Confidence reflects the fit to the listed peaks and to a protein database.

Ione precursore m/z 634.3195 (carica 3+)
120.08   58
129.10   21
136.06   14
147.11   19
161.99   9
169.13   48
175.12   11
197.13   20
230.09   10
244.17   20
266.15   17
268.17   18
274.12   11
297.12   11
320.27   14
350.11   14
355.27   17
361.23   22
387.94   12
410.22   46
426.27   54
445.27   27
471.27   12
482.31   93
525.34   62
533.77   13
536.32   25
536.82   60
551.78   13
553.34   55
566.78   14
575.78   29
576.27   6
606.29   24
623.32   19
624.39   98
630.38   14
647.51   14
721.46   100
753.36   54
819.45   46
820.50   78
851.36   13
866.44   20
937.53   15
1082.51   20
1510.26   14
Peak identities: [(721.46, "y7-H3PO4"), (525.34, "y5-H3PO4"), (120.08, "imm F"), (426.27, "y4-H3PO4"), (753.36, "b6"), (169.13, "PV-CO internal"), (410.22, "y7^2+"), (819.45, "y7"), (606.29, "b5"), (361.23, "y7-H3PO4^2+"), (129.10, "y1-H2O"), (244.17, "y2"), (1082.51, "b9"), (197.13, "PV internal"), (866.44, "b7"), (623.32, "y5"), (147.11, "y1"), (937.53, "y9-H3PO4")]
Interpretation: KYEQGFITDPVVLS[+79.9663]PK - 0.99
Calculated monoisotopic mass: 1899.9383 Da | Mass error: -0.9 ppm | Backbone bonds with an ion: 7 of 15 | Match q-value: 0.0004 | Organism: Homo sapiens | Order taken from the database: K1-G5, T8-D9, P10-V11, V12-S14

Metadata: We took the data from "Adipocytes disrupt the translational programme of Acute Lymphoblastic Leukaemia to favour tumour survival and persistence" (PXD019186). Organism: Homo sapiens. Experimental condition: strain: Nalm-6; material: leukaemia cells isolated from co-culture; health: acute lymphoblastic leukaemia; medium: RPMI 1640 with 10% FBS; extract: phosphopeptides (TiO2 enrichment). Digestion: trypsin. Which instrument? Q Exactive.